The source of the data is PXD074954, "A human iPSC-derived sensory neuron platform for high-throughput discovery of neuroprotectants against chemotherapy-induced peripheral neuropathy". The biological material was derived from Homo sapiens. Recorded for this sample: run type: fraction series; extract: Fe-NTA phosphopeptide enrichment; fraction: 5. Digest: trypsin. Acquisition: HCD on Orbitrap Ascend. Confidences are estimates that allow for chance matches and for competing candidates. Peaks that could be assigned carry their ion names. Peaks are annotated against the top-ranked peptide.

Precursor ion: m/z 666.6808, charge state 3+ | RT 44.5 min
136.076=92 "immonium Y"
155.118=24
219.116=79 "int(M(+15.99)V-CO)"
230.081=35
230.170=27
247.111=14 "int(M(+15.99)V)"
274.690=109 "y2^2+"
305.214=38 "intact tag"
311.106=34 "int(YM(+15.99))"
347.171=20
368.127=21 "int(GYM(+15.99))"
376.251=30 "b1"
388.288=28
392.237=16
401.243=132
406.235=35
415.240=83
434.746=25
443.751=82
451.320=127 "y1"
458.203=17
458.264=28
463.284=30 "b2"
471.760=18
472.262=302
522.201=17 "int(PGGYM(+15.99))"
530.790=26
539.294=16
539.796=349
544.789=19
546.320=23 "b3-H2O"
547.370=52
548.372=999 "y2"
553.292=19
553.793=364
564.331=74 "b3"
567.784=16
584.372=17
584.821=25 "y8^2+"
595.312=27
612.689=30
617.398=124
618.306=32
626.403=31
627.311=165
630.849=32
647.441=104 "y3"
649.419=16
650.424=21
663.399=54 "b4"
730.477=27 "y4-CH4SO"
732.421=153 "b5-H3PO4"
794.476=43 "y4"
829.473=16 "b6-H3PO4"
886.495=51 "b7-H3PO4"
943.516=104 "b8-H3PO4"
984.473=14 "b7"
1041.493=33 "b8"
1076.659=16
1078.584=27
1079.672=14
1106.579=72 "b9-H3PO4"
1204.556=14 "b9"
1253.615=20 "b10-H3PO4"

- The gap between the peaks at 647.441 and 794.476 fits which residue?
  The gap amounts to 147.035; the matching residue is methionine (M) with oxidation at residue mass 147.035.

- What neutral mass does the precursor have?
  Take the m/z, subtract 1.00728, multiply what remains by 3, and you get 1997.021 Da.

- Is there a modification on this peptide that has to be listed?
  Yes, this peptide has a TMTpro tag on the N-terminus, phosphorylation on S5, oxidation on M10 and a TMTpro tag on K13.

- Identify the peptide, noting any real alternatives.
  {"(+304.21)-ASTVS(+79.97)PGGYM(+15.99)VPK(+304.21)": "high"}

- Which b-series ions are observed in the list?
  b1, b2, b3, b4, b7, b8 and b9.

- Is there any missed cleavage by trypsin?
  Count: 0.

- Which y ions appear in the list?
  y1, y2, y3, y4 and y8.

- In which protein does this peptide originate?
  Transcription factor Gibbin (AHDC1, Q5TGY3), residues 1060 to 1072.